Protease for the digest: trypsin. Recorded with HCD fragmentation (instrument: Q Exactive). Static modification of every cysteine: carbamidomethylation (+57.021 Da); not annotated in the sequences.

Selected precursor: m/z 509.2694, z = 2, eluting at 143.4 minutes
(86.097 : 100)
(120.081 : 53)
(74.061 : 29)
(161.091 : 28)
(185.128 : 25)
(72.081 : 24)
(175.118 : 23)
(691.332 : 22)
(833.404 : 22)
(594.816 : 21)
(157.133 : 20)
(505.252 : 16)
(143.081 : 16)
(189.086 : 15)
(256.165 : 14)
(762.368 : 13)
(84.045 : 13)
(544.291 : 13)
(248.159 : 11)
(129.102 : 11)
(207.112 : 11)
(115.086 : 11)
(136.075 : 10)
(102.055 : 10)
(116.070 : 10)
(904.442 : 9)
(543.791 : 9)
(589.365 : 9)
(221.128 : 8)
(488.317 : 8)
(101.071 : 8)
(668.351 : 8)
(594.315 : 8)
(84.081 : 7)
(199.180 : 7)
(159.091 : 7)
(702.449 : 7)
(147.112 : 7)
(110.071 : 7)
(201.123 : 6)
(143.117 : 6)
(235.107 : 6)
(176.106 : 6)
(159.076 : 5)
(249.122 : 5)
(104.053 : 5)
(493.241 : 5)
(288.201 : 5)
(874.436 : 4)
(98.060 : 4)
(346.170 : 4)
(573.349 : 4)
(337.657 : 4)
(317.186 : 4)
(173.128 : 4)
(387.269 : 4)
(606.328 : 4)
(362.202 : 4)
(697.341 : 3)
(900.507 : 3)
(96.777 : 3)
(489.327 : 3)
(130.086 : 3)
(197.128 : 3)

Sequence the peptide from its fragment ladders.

The neutral mass of the precursor (m/z 509.2694, 2+) is 1016.524 Da.

y-ion ladder, read starting at the C-terminus, from H2O plus a proton (19.018):
y1 175.118: +156.100 = R
y2 288.201: +113.083 = L/I
y4 505.252: +217.051 = a gap, perhaps C(+57.02) + G
y5 691.332: +186.080 = W
y6 762.368: +71.036 = A
y7 833.404: +71.036 = A
y8 904.442: +71.038 = A
Last y ion to whole peptide (MH+): 113.09 = L/I

b ions read from the N-terminal end; the starting point is a proton (1.007):
b2 185.128: +184.121 = a gap, perhaps A + L/I
b3 256.165: +71.037 = A

These steps get as far as LAAAW{217.051}LR, leaving the gaps open. I and L are not distinguished.

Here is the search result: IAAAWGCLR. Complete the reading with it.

217.051 = GC[Carbamidomethyl] (calculated 217.052)
Calculated mass 1016.523 Da; observed 1016.524 Da.

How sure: 0.99
Fragment annotation:
175.118,y1
288.201,y2
505.252,y4
691.332,y5
346.170,y5++
762.368,y6
833.404,y7
904.442,y8
185.128,b2
256.165,b3
337.657,y5-NH3++
157.133,a2
86.097,imm. L/I
159.091,imm. W